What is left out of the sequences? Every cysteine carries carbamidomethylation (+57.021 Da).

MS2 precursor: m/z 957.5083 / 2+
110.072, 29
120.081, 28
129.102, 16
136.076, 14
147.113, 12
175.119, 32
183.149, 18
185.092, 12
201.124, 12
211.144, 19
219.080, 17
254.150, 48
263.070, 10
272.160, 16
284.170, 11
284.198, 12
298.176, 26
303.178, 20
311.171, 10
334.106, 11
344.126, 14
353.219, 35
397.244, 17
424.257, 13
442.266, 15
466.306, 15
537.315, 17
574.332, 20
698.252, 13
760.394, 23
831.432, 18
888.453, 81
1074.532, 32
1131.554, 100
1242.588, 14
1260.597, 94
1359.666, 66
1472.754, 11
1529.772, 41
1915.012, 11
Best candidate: ASLLGLVEGWGAGETAVGAR (prob. 0.99)
Chemical formula: C84H136N24O27
Monoisotopic mass: 1913.0007 Da
Precursor error: +0.7 ppm
Explained intensity: 65%
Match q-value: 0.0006
Order not shown by the fragments: A1-L3, G13-E14, T15-V17, G18-A19
Peaks accounted for:
ion	m/z
y1	175.119
int SL	201.124
b3-H2O	254.150
b3	272.160
int LLG	284.198
y3	303.178
b5-H2O	424.257
b5	442.266
y6	574.332
y8	760.394
y9	831.432
y10	888.453
y11	1074.532
y12	1131.554
y13-H2O	1242.588
y13	1260.597
y14	1359.666
y15	1472.754
y16	1529.772

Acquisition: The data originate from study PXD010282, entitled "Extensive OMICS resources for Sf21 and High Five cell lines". Organisms in this study: Spodoptera frugiperda and Trichoplusia ni. Conditions of this sample: strain: Sf21; material: cells; extract: tryptic peptides, high pH reversed-phase prefractionated; method: MaxQuant Andromeda peak list, HCD FTMS. Protease for the digest: trypsin. Multiply charged fragments may be listed at their singly charged m/z, since the data were charge-deconvoluted.